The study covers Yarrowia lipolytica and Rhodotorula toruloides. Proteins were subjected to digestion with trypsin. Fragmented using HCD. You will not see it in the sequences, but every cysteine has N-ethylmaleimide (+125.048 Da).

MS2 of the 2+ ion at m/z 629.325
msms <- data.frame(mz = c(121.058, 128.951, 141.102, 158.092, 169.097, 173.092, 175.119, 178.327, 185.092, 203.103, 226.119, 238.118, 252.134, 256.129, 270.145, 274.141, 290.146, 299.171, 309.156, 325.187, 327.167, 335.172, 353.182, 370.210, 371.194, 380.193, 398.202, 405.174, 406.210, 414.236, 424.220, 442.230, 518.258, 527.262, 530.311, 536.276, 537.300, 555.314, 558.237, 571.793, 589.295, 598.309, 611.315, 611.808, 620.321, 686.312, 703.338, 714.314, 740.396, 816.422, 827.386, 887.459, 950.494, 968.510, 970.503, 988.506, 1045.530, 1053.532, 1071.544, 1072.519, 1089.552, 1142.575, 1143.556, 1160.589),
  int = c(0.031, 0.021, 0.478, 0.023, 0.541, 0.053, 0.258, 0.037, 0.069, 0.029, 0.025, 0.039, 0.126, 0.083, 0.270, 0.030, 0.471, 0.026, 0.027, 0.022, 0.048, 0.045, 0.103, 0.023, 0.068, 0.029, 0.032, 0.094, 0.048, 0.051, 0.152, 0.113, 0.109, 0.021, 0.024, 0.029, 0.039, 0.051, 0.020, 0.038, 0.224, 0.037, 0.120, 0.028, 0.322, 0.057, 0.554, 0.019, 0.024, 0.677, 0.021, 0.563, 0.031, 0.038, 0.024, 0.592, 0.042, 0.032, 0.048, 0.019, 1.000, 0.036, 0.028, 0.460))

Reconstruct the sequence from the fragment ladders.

A precursor at m/z 629.325 with charge 2+ means a neutral mass of 1256.635 Da.

Beginning at water plus a proton (19.018), read the y ions from the C-terminus:
y1 175.119: +156.101 = R
y2 290.146: +115.027 = D
y3 405.174: +115.028 = D
y4 518.258: +113.084 = L/I
y5 589.295: +71.037 = A
y6 703.338: +114.043 = N
y7 816.422: +113.084 = L/I
y8 887.459: +71.037 = A
y9 988.506: +101.047 = T
y10 1089.552: +101.046 = T
y11 1160.589: +71.037 = A
From: last y ion; to: whole peptide (MH+); difference: 97.05 = P

We read the b series from the N-terminus, starting from a proton (1.007):
b2 169.097: +168.090 = a gap that fits A + P (order open)
b3 270.145: +101.048 = T
b4 371.194: +101.049 = T
b5 442.230: +71.036 = A
b6 555.314: +113.084 = L/I
b8 740.396: +185.082 = a gap that fits A + N, or G + Q (order open)
b10 968.510: +228.114 = a gap that fits D + L/I, or E + V (order open)
MH+ less water exceeds the last b ion by 271.12, corresponding to a gap that fits D + R (order open)

PATTALNALDDR, calculated mass 1256.636 Da, is the peptide that was matched. These steps cannot tell L from I.

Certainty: 99%
What each peak is:
y1 175.119
y2 290.146
y3 405.174
y4 518.258
y5 589.295
y6 703.338
y7 816.422
y8 887.459
y9 988.506
y10 1089.552
y11 1160.589
b2 169.097
b3 270.145
b4 371.194
b5 442.230
b6 555.314
b8 740.396
b10 968.510
y1-NH3 158.092
y6-NH3 686.312
y9-H2O 970.503
y10-H2O 1071.544
y10-NH3 1072.519
y10-H2O^2 536.276
y11-H2O 1142.575
y11-NH3 1143.556
y11-H2O^2 571.793
b3-H2O 252.134
b4-H2O 353.182
b5-H2O 424.220
b6-H2O 537.300
b10-H2O 950.494
a2 141.102
a5 414.236
parent-H2O^2 620.321
int AT 173.092
int TT-H2O 185.092
int TT 203.103
int ATT-H2O 256.129
int ATT 274.141
int ALN 299.171
int ALNA 370.210